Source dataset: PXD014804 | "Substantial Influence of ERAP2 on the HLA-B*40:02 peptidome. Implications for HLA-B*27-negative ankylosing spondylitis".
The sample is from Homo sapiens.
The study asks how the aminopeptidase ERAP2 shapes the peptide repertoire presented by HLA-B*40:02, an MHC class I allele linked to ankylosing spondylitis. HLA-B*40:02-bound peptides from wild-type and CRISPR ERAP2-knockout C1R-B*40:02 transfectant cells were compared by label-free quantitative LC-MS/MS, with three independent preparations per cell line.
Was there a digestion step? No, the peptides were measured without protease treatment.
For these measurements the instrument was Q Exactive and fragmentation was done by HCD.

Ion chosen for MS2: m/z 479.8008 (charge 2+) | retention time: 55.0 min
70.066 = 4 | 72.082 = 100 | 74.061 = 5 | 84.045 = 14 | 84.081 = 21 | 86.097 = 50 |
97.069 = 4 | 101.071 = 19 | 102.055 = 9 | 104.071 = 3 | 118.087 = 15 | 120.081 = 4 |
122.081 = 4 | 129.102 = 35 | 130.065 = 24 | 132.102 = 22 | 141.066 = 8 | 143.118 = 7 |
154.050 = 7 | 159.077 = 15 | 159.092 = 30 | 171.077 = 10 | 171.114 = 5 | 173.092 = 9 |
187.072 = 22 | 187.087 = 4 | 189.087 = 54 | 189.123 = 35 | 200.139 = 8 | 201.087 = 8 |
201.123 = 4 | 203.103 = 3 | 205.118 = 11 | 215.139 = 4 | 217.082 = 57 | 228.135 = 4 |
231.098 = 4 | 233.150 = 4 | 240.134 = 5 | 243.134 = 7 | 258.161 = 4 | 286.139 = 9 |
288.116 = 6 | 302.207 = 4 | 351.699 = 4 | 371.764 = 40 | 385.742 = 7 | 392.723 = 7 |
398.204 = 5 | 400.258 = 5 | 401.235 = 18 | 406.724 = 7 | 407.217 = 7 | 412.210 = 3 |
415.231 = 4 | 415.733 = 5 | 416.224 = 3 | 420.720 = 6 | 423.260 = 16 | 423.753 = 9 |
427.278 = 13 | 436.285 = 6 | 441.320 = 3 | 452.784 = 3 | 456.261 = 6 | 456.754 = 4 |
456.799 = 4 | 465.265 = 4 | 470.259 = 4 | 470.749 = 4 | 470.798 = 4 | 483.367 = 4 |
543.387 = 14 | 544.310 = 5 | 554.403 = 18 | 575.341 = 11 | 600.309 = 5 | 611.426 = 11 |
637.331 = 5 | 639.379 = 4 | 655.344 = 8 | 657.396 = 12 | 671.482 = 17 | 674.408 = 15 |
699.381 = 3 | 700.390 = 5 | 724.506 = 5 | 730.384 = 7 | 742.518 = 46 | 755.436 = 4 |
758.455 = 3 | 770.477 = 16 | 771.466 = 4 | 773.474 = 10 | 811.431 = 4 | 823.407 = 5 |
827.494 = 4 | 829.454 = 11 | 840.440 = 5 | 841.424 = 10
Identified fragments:
132.102 y(1)+ +L
189.123 y(2)+ +G
302.207 y(3)+ +L
543.387 y(5)+ +KL
671.482 y(6)+ +K
742.518 y(7)+ +A
371.764 y(7)++
436.285 y(8)++ +E
217.082 b(2)+ +SE
288.116 b(3)+ +A
544.310 b(5)+ +KK
657.396 b(6)+ +L
770.477 b(7)+ +L
385.742 b(7)++
827.494 b(8)+ +G
171.114 y(2)-H2O+
427.278 y(8)-H2O++
398.204 b(4)-H2O+
639.379 b(6)-H2O+
189.087 a(2)+
470.798 prec-H2O++
441.320 int AKKL
483.367 int KKLL
84.045 imm(E-H2O)
84.081 imm(K-NH3)
86.097 imm(L/I)
102.055 imm(E)
Putative IDs:
1) SEAKKLLGL - high
Modified residues: none; Chemical formula: C43H79N11O13; Calculated monoisotopic mass: 957.5859 Da; Error: +1.2 ppm; Matched intensity: 41%; Bond coverage: 8 of 8; Source protein: Nuclear autoantigenic sperm protein (NASP, P49321); Position in protein: 41-49; Neutral mass: 957.587 Da; Order taken from the database: none
Probably mixed in: GEVVKELSV, 2+, precursor 480.27. Ions: y(1)+ 118.087, b(2)+ 187.072, y(2)+ 205.118, b(3)+ 286.139, y(5)+ 575.341, y(6)+ 674.408, y(7)+ 773.474